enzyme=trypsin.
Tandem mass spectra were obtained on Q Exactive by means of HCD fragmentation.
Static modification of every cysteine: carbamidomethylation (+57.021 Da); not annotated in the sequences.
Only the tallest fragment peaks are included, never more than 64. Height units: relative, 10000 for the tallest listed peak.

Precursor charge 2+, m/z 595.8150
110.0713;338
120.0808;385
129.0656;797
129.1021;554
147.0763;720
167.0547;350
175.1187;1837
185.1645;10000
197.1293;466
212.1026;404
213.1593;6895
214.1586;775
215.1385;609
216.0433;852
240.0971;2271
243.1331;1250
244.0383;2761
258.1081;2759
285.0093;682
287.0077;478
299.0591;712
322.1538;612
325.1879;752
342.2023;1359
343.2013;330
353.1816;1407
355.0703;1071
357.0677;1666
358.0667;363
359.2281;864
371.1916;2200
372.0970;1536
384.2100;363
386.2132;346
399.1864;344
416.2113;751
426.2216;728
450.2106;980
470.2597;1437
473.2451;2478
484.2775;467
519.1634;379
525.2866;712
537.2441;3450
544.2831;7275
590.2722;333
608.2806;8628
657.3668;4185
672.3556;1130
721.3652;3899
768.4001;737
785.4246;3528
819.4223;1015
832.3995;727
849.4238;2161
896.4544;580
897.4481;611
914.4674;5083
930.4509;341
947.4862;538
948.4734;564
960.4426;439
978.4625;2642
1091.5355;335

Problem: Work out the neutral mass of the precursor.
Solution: Using (m/z − 1.00728) × 2, the mass is 1189.615 Da.

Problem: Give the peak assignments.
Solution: 175.12 = y1 +R, 322.15 = y2 +M(+15.99), 450.21 = y3 +Q, 537.24 = y4 +S, 608.28 = y5 +A, 721.37 = y6 +I, 849.42 = y7 +Q, 978.46 = y8 +E, 213.16 = b2 +VL, 342.20 = b3 +E, 470.26 = b4 +Q, 386.21 = y3-CH4SO, 473.25 = y4-CH4SO, 544.28 = y5-CH4SO, 590.27 = y5-H2O, 657.37 = y6-CH4SO, 785.42 = y7-CH4SO, 832.40 = y7-NH3, 416.21 = y7-H2O++, 914.47 = y8-CH4SO, 185.16 = a2, 215.14 = internal-LE-CO, 240.10 = internal-EQ-H2O, 243.13 = internal-LE, 258.11 = internal-EQ, 353.18 = internal-LEQ-H2O, 371.19 = internal-LEQ, 484.28 = internal-LEQI

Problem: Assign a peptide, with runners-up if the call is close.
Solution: VLEQIASQM(+15.99)R
Match confidence: 99%